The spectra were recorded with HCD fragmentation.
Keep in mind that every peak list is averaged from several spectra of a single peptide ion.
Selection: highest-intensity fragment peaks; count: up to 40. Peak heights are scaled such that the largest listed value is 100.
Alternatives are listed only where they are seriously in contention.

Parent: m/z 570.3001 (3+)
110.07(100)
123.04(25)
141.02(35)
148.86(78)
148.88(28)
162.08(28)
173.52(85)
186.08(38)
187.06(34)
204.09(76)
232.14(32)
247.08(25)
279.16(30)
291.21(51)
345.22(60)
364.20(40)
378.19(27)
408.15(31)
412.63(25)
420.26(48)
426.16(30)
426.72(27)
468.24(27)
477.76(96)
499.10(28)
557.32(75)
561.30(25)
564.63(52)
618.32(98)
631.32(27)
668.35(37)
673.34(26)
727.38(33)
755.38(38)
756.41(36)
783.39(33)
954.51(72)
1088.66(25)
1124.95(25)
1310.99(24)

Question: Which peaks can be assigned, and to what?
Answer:
- 291.21: y(1) +K[+144.1021]
- 420.26: y(2) +E
- 557.32: y(3) +H
- 279.16: y(3)^2
- 756.41: y(5) +AQ
- 954.51: y(7) +PT
- 477.76: y(7)^2
- 232.14: b(1) +[+144.1021]-S
- 345.22: b(2) +L
- 561.30: b(4) +SE
- 618.32: b(5) +G
- 755.38: b(6) +H
- 378.19: b(6)^2
- 426.72: b(7)^2 +P
- 668.35: y(4)-17
- 468.24: b(8)-18^2
- 727.38: a(6)
- 564.63: prec-17^3
- 110.07: imm(H)

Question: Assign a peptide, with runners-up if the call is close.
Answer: [+144.1021]-SLSEGHPTAQHEK[+144.1021] (confidence 99%)

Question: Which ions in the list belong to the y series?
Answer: y1, y2, y3, y5 and y7.

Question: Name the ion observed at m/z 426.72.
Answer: Ion: b(7)^2. m/z: 426.72. Corresponds to the first 7 residues (SLSEGHP), charge 2+.

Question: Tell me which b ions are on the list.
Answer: b1, b2, b4, b5, b6 and b7.